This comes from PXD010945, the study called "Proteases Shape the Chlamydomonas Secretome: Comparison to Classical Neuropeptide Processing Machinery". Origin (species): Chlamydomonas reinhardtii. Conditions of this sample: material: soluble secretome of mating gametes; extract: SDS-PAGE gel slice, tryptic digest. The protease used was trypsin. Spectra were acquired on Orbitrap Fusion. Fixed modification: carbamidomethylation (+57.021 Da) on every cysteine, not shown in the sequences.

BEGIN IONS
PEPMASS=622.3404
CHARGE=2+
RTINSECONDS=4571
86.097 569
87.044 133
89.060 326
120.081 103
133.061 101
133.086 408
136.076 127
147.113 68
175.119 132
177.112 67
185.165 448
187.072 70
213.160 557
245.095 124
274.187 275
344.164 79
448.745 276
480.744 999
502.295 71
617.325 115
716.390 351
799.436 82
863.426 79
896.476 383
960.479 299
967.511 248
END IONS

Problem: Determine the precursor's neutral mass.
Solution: 1242.666 Da, obtained as 2 × (m/z − 1.00728).

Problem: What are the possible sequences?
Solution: VIAPM[Oxidation]VDVEVR
Confidence in the match: very high

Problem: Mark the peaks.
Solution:
  175.119 y1
  274.187 y2
  502.295 y4
  617.325 y5
  716.390 y6
  863.426 y7
  960.479 y8
  480.744 y8^2+
  213.160 b2
  896.476 y8-CH4SO
  448.745 y8-CH4SO^2+
  185.165 a2
  245.095 int(PM[Oxidation])
  344.164 int(PM[Oxidation]V)
  86.097 Imm-L/I

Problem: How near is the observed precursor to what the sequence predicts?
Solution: The theoretical m/z is 622.3394, which gives an error of +1.6 ppm.